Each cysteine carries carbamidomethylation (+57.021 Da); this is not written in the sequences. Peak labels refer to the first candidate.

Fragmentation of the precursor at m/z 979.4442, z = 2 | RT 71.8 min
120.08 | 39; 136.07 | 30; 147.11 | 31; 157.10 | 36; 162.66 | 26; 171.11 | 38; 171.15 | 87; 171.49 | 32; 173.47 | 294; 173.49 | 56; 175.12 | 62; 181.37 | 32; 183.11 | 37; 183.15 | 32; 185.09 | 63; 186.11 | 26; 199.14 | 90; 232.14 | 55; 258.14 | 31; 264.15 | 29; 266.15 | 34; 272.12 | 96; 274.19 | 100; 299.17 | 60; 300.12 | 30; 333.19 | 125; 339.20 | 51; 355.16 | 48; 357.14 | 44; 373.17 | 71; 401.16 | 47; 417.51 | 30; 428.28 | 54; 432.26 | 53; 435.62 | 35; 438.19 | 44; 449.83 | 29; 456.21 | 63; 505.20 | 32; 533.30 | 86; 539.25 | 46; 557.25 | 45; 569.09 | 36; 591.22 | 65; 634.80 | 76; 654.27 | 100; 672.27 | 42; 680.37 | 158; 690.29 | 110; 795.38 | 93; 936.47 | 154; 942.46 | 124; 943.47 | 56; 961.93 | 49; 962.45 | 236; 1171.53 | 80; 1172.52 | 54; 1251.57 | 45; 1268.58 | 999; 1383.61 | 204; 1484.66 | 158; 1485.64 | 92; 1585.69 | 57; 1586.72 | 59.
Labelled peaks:
F immonium	120.08
b2	157.10
y1	175.12
y2	232.14
VTG internal	258.14
b3	272.12
y3	333.19
b4-H2O	355.16
b4	373.17
y4	432.26
b5-H2O	456.21
y5	533.30
b6-H2O	557.25
y11^2	634.80
b7-H2O	672.27
y6	680.37
b7	690.29
y8	942.46
y10	1171.53
y11-NH3	1251.57
y11	1268.58
y12	1383.61
y13	1484.66
y14	1585.69
Potential peptides: {"VGDTTTDPNDFDFTVTGR": "99%"}
Precursor error: +1.9 ppm; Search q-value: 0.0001; Source protein: Methyl-CpG-binding protein 2 (H4Q32_007810, A0ABQ8MH50); Neutral mass: 1956.874 Da

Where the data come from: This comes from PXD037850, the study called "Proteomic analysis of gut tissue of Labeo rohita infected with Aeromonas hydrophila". The biological material was derived from Labeo rohita. Sample conditions: material: intestine tissue; treatment: vehicle (PBS injection); time: 48 hours post infection. Protease used: trypsin. Measured on Orbitrap Fusion (HCD).